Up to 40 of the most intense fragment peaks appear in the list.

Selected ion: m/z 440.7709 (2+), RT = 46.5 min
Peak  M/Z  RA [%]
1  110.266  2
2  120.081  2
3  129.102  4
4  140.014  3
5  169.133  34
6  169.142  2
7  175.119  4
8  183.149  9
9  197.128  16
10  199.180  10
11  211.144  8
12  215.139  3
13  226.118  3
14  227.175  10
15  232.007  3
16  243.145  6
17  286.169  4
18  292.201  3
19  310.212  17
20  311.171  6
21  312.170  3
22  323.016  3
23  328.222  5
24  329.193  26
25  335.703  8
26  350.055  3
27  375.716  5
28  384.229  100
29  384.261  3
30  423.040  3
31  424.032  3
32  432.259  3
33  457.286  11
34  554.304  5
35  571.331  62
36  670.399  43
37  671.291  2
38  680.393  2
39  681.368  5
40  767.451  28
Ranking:
1) IPVNKPGR [99%]
Modified residues: none
Formula: C39H69N13O10
Mass error: -2.0 ppm
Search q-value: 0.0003
Observed mass: 879.527 Da
Stretches of unproven order: P6-G7
Marked peaks:
mz,ion
175.119,y1 +R
329.193,y3 +PG
457.286,y4 +K
571.331,y5 +N
286.169,y5(2+)
670.399,y6 +V
335.703,y6(2+)
767.451,y7 +P
384.229,y7(2+)
211.144,b2 +IP
310.212,b3 +V
312.170,y3-17
554.304,y5-17
375.716,y7-17(2+)
292.201,b3-18
183.149,a2
432.259,p-17(2+)
169.133,internal PV-28
197.128,internal PV
243.145,internal NK
311.171,internal PVN

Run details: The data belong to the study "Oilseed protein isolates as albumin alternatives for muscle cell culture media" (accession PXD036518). Experimental condition: organism: Glycine max; material: soybean protein isolate; extract: alkaline extraction, acid precipitation, soluble at pH 7.2, ultrafiltration 3 kDa. Proteolysis: trypsin. Instrument and fragmentation method: Orbitrap Exploris 480, HCD.